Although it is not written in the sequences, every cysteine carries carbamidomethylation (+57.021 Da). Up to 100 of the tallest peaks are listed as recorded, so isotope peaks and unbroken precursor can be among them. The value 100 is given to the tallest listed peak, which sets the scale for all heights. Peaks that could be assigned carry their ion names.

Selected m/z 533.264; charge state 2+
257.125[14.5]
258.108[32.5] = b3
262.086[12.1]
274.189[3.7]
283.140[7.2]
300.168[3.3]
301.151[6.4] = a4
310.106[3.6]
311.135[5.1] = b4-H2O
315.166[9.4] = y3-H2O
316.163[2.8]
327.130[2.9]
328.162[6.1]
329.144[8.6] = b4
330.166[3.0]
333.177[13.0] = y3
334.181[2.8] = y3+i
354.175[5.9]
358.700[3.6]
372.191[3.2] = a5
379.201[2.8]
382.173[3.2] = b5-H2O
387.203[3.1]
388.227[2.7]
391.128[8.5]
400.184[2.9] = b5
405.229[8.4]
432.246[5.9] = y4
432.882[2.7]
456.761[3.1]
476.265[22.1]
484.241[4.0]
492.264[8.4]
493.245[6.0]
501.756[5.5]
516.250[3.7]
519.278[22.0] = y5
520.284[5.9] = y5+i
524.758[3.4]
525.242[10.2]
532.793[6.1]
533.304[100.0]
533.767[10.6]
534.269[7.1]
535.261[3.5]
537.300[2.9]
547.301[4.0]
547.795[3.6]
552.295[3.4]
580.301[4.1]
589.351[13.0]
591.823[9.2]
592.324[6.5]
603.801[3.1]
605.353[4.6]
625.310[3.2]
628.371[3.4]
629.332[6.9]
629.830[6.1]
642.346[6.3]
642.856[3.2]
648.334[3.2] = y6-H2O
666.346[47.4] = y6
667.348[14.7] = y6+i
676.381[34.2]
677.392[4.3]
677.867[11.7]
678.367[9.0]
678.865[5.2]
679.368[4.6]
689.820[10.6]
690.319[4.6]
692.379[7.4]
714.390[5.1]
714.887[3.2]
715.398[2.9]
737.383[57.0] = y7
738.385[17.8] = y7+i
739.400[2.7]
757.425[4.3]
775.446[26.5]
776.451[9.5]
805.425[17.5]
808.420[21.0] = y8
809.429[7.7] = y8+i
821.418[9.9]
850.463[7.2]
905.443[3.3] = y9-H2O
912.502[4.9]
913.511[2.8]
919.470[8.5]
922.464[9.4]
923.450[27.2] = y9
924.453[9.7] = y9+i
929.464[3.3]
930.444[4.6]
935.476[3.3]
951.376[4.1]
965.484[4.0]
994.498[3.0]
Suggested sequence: AAN(+0.98)AAFSVEGK
Est. probability: 98%
Mods: deamidation on N3 | Bond coverage: 7 of 10 | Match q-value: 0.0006 | Taxon: Myxococcus xanthus | Precursor neutral mass: 1064.513 Da | Order taken from the database: E9-K11

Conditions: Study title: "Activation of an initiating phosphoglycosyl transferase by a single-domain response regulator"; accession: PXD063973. The sample was sourced from Myxococcus xanthus DK 1622. Peptides were generated by digestion with trypsin. Run on Orbitrap Exploris 480, fragmented with HCD.